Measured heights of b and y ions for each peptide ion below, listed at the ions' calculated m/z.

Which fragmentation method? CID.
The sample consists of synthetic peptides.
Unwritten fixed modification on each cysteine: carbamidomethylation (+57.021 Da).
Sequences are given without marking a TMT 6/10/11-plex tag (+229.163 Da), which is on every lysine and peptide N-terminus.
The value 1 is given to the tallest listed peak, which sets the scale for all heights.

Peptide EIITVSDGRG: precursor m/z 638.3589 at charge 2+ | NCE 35
232.140/0.04 "y2+"
289.162/0.91 "y3+"
359.213/0.22 "b1+"
404.189/0.08 "y4+"
472.297/0.20 "b2+"
491.221/0.05 "y5+"
585.381/0.23 "b3+"
590.289/0.04 "y6+"
600.843/0.24 "b9++"
686.429/0.18 "b4+"
691.337/0.12 "y7+"
785.497/0.17 "b5+"
804.421/0.15 "y8+"
872.529/0.14 "b6+"
917.505/0.16 "y9+"
987.556/1.00 "b7+"
1044.578/0.02 "b8+"

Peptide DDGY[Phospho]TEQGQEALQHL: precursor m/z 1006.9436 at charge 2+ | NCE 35
345.197/0.21 "b1+"
397.219/0.07 "y3+"
460.224/0.57 "b2+"
510.303/0.10 "y4+"
512.265/0.02 "y9++"
517.246/0.07 "b3+"
581.341/0.21 "y5+"
627.310/0.03 "y11++"
710.383/0.10 "y6+"
748.825/0.01 "y12++"
760.275/0.27 "b4+"
777.335/0.03 "y13++"
834.849/0.04 "y14++"
838.442/0.05 "y7+"
861.323/0.15 "b5+"
895.463/0.26 "y8+"
941.396/1.00 "b14++"
990.365/0.49 "b6+"
1023.522/0.07 "y9+"
1118.424/0.55 "b7+"
1152.564/0.07 "y10+"
1175.446/0.10 "b8+"
1253.612/0.15 "y11+"
1303.504/0.26 "b9+"
1432.547/0.39 "b10+"
1496.642/0.02 "y12+"
1503.584/0.29 "b11+"
1553.663/0.45 "y13+"
1616.668/0.41 "b12+"
1668.690/0.11 "y14+"
1744.726/0.62 "b13+"

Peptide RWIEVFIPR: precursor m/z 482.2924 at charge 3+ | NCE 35
175.119/0.10 "y1+"
193.639/0.06 "b1++"
266.666/0.01 "y4++"
272.172/0.25 "y2+"
286.679/0.09 "b2++"
343.221/0.08 "b3++"
380.721/0.01 "y6++"
385.256/0.20 "y3+"
386.271/0.13 "b1+"
407.742/0.89 "b4++"
437.263/0.02 "y7++"
457.276/0.26 "b5++"
530.811/1.00 "b6++"
532.324/0.71 "y4+"
572.351/0.02 "b2+"
587.353/0.47 "b7++"
631.393/0.50 "y5+"
635.879/0.08 "b8++"
685.435/0.01 "b3+"
760.435/0.16 "y6+"
814.477/0.04 "b4+"
873.519/0.05 "y7+"
913.546/0.05 "b5+"
1059.599/0.04 "y8+"
1060.614/0.11 "b6+"
1173.698/0.02 "b7+"

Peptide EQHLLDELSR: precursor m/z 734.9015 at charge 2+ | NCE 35
262.151/0.01 "y2+"
359.213/0.16 "b1+"
375.235/0.16 "y3+"
425.753/0.04 "b5++"
483.266/0.19 "b6++"
487.271/0.20 "b2+"
504.278/0.98 "y4+"
547.788/0.25 "b7++"
604.330/0.05 "b8++"
619.305/0.09 "y5+"
624.330/0.30 "b3+"
647.846/0.04 "b9++"
737.414/0.07 "b4+"
845.473/0.16 "y7+"
850.498/0.18 "b5+"
965.525/1.00 "b6+"
982.532/0.19 "y8+"
1094.568/0.19 "b7+"
1110.590/0.12 "y9+"
1207.652/0.06 "b8+"
1294.684/0.05 "b9+"

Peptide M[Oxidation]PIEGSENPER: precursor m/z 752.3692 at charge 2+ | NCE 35
366.170/0.01 "y6++"
377.206/0.27 "b1+"
401.214/0.07 "y3+"
515.257/0.43 "y4+"
564.270/0.03 "y10++"
587.342/0.03 "b3+"
644.300/0.02 "y5+"
716.385/0.17 "b4+"
731.332/0.03 "y6+"
773.406/0.01 "b5+"
788.353/0.42 "y7+"
917.396/0.07 "y8+"
989.481/0.22 "b7+"
1030.480/0.02 "y9+"
1103.524/0.15 "b8+"
1127.533/1.00 "y10+"
1329.619/0.09 "b10+"